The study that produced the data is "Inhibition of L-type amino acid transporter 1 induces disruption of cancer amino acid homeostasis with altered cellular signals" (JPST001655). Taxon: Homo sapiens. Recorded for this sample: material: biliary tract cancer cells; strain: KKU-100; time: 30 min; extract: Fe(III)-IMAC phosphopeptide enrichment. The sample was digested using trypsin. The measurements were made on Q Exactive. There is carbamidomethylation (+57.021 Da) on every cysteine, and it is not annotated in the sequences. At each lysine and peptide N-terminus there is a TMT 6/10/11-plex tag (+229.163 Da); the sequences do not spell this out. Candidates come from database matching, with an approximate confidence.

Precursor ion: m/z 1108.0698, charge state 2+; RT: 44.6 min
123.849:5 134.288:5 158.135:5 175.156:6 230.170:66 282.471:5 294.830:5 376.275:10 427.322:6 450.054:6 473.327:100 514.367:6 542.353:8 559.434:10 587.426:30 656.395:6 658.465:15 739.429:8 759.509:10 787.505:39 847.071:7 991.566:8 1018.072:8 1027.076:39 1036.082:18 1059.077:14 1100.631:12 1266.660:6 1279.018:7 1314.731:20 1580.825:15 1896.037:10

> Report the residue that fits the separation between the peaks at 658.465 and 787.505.
Peak-to-peak difference 129.040; matches glutamate (E), residue mass 129.043.

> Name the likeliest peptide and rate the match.
1) KAEPSEVDM[+15.9949]NS[+79.9663]PK (firm, 99%)

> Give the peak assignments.
| m/z | ion |
|---|---|
| 230.17 | cleaved tag |
| 376.28 | y1 |
| 473.33 | y2 |
| 542.35 | y3-H3PO4 |
| 559.43 | a1 |
| 587.43 | b1 |
| 656.40 | y4-H3PO4 |
| 658.47 | b2 |
| 759.51 | a3 |
| 787.51 | b3 |
| 1059.08 | precursor-H3PO4++ |
| 1100.63 | b6 |
| 1314.73 | b8 |

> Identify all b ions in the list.
b1, b2, b3, b6 and b8.

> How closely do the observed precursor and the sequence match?
The error is +1.7 ppm relative to the theoretical m/z of 1108.0679.

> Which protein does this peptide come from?
Nucleolar RNA helicase 2 (DDX21, Q9NR30), residues 61 to 73.